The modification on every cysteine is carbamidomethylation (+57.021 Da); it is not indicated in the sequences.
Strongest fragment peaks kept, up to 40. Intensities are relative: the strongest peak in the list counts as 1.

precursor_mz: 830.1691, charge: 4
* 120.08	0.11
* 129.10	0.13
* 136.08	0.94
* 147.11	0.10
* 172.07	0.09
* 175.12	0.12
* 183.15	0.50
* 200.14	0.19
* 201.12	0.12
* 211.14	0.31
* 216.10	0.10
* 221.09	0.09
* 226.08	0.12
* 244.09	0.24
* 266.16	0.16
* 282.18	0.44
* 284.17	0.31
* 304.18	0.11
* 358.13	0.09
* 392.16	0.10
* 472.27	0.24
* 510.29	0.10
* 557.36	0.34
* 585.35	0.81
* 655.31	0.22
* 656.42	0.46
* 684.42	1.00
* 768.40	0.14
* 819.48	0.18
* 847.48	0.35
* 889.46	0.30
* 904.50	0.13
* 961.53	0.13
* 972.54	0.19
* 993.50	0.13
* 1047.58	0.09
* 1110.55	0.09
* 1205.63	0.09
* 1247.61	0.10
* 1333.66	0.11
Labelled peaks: 147.11: y1 +K, 284.17: y2 +H, 655.31: y5 +NQE, 768.40: y6 +I, 1110.55: y9 +NEV, 1247.61: y10 +H, 304.18: b2 +RF, 472.27: b4 +PA, 585.35: b5 +I, 684.42: b6 +V, 847.48: b7 +Y, 904.50: b8 +G, 961.53: b9 +G, 1333.66: b12 +NEE, 129.10: y1-H2O, 266.16: y2-H2O, 557.36: a5, 656.42: a6, 819.48: a7, 172.07: GN internal, 183.15: PI-CO internal, 211.14: PI internal, 216.10: NE-CO internal, 221.09: YG internal, 226.08: NE-H2O internal, 244.09: NE internal, 282.18: PAI internal, 358.13: GGNE internal, 392.16: YGGN internal, 510.29: PIAID internal, 120.08: immonium F, 136.08: immonium Y
Assignment: RFPAIVYGGNEEPIAIDLDHNEVINQEHK
Est. probability: 99%
Modified residues: none
Calculated monoisotopic mass: 3316.6477 Da
Error: -0.1 ppm
Share of listed intensity explained: 87%
Protein: Large ribosomal subunit protein bL25 (rplY, B4ET93)
Residues: 25-53
Species: Proteus mirabilis
Specificity: one end was not made by the enzyme
Order taken from the database: R1-F2, P3-A4, N10-E12, P13-D19, N21-V23, N25-E27

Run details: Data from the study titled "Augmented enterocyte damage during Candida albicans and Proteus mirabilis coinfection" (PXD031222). Organisms in this study: Candida albicans and Proteus mirabilis HI4320. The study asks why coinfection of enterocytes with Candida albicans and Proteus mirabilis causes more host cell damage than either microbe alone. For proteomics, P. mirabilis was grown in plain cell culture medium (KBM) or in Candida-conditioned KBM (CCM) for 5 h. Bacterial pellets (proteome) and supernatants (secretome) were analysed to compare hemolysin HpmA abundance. Sample details: strain: HI4320; medium: KBM cell culture medium; treatment: none (unconditioned medium); time: 5 h. Cleaved with trypsin. The mass spectrometer was Q Exactive HF.